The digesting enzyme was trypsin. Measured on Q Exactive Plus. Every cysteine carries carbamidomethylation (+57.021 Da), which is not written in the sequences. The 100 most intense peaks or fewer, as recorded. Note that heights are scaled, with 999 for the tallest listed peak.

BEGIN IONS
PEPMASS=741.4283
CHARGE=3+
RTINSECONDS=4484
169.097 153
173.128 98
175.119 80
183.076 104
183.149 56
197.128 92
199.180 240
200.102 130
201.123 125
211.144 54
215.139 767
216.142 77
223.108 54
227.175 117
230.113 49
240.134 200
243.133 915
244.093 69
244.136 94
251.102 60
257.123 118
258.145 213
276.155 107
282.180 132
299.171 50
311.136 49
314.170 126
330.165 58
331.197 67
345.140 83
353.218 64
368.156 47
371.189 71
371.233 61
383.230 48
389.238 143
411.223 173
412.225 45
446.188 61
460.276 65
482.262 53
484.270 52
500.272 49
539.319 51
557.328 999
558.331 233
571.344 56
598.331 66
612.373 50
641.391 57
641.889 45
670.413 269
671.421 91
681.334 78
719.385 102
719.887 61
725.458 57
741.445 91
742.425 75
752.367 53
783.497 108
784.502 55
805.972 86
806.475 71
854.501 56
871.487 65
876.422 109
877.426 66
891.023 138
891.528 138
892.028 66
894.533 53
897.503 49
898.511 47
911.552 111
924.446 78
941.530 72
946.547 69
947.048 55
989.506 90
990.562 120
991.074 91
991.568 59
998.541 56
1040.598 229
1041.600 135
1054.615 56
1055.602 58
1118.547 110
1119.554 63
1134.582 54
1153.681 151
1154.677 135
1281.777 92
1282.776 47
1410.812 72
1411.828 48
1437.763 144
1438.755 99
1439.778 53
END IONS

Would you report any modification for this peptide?
No.

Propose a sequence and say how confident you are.
LEAQGLSLEKIEQILPALEK
Certainty: secure, 99%
Also possible: n/a

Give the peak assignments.
int. PA 169.097 | int. LS-CO 173.128 | int. LP-CO 183.149 | int. IL-CO 199.180 | int. AQ 200.102 | int. LS 201.123 | int. LP 211.144 | a2 215.139 | a2 isotope 216.142 | int. IL 227.175 | b2 243.133 | b2 isotope 244.136 | int. AQG 257.123 | y2-H2O 258.145 | y2 276.155 | int. LPA 282.180 | int. QGL 299.171 | b3 314.170 | int. SLE 330.165 | int. IEQ 371.189 | y3-H2O 371.233 | y3 389.238 | int. PALE 411.223 | int. PALE isotope 412.225 | y4 460.276 | int. EKIE 500.272 | y5-H2O 539.319 | y5 557.328 | y5 isotope 558.331 | y11++ 641.391 | y11++ isotope 641.889 | y6 670.413 | y6 isotope 671.421 | y7 783.497 | y7 isotope 784.502 | y14++ 805.972 | y14++ isotope 806.475 | y16++ 891.023 | y16++ isotope 891.528 | y16++ 2nd isotope 892.028 | y8-NH3 894.533 | y8 911.552 | y17-NH3++ 946.547 | y17-NH3++ isotope 947.048 | y18++ 990.562 | y9 1040.598 | y9 isotope 1041.600 | y10 1153.681 | y10 isotope 1154.677 | y11 1281.777 | y11 isotope 1282.776 | y12 1410.812 | b13 1439.778

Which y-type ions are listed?
y2, y3, y4, y5, y6, y7, y8, y9, y10, y11, y12, y14, y16 and y18.

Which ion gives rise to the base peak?
m/z 557.328 is assigned as y5, that is, the last 5 residues (PALEK), charge 1+.